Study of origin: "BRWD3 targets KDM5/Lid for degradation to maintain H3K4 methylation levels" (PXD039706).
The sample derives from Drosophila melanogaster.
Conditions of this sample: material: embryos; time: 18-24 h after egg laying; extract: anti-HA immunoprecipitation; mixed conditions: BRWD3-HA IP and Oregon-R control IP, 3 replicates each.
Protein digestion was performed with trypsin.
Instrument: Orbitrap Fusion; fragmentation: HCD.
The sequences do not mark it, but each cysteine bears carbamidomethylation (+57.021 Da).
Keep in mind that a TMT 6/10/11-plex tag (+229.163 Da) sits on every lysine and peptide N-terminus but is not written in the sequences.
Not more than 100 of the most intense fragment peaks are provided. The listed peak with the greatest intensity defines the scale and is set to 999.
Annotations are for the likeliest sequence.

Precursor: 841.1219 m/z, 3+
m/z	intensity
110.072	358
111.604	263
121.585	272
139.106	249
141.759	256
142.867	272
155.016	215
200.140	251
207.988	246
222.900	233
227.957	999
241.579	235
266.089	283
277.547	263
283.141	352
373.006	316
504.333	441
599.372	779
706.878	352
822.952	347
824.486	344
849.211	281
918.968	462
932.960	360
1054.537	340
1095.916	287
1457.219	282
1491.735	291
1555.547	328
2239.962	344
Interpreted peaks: 504.33 y2 +QK, 1054.54 y8, 599.37 b4, 824.49 b6 +PQ
Assignment: ALGQPQLMNATLGGSFSDQK
How sure: 0.60
Next best: none
Measured neutral mass: 2520.344 Da